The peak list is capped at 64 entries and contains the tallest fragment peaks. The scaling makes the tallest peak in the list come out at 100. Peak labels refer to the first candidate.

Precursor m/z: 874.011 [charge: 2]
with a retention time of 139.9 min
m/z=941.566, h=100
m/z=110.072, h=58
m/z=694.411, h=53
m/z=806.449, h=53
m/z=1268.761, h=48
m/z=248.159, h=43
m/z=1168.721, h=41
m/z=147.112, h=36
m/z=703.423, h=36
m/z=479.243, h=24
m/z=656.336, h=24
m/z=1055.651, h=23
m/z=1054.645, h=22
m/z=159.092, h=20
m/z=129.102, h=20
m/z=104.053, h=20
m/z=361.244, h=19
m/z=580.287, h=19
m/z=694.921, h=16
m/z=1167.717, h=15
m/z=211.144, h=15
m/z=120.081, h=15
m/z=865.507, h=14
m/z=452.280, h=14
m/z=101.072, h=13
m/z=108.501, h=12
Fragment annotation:
m/z 147.112: y1
m/z 248.159: y2
m/z 361.244: y3
m/z 941.566: y8
m/z 1054.645: y9
m/z 1167.717: y10
m/z 1268.761: y11
m/z 703.423: y12(2+)
m/z 479.243: b4
m/z 580.287: b5
m/z 806.449: b7
m/z 129.102: y1-18
m/z 694.411: y12-18(2+)
m/z 694.921: y12-17(2+)
m/z 865.507: p-17(2+)
m/z 211.144: PL internal
m/z 101.072: Imm-Q
m/z 104.053: Imm-M
m/z 110.072: Imm-H
m/z 1055.651: y9 isotope
Sequences that fit:
1. MPLHTIIPLLQELTK 99%
Modifications: none | Formula: C81H139N19O21S | Monoisotopic mass: 1746.0114 Da | Explained intensity: 84% | Cleavages seen: 8 of 14 | From protein: WD repeat-containing protein 43 (WDR43, Q15061) | Protein positions: 497-511 | Species: Homo sapiens | Order taken from the database: M1-L3, P8-E12

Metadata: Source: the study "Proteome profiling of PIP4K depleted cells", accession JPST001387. The sample under study is from Homo sapiens. Sample details: strain: U2OS; material: cells. Proteins were subjected to digestion with trypsin. Spectra were acquired on Q Exactive.